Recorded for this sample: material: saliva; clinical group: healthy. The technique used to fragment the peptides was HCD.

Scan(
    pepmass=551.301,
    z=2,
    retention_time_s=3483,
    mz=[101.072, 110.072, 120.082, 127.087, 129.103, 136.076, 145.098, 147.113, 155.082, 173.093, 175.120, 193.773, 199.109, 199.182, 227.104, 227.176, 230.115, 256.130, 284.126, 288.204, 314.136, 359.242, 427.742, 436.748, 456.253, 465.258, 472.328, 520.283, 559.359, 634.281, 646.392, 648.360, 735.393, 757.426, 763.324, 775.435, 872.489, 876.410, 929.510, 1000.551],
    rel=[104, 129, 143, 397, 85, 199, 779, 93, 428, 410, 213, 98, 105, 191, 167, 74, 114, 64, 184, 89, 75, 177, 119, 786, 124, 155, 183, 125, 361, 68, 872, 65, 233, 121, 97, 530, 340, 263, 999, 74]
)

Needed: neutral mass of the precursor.
1100.587 Da, from (m/z − 1.00728) × 2.

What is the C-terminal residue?
Arginine, symbol R.

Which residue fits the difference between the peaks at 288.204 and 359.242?
The gap comes to 71.038. The residue that fits is alanine (A), residue mass 71.037.

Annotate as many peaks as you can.
  145.098 a2+
  155.082 b2-H2O+
  173.093 b2+
  175.120 y1+
  199.109 internal PE-CO
  227.104 internal PE
  230.115 b3+
  284.126 internal GPE
  288.204 y2+
  314.136 internal PES
  359.242 y3+
  427.742 y8-H2O++
  436.748 y8++
  456.253 y9-H2O++
  465.258 y9++
  472.328 y4+
  559.359 y5+
  646.392 y6+
  757.426 y7-H2O+
  775.435 y7+
  872.489 y8+
  929.510 y9+
  1000.551 y10+

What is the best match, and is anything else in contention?
TAGPESSLALR
Est. probability: 0.99

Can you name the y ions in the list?
y1, y2, y3, y4, y5, y6, y7, y8, y9 and y10.

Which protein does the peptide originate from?
Scavenger receptor cysteine-rich domain-containing protein DMBT1 (DMBT1, Q9UGM3), residues 354 to 364.

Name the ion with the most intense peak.
m/z 929.510 is due to y9+, that is, the last 9 residues (GPESSLALR), charge 1+.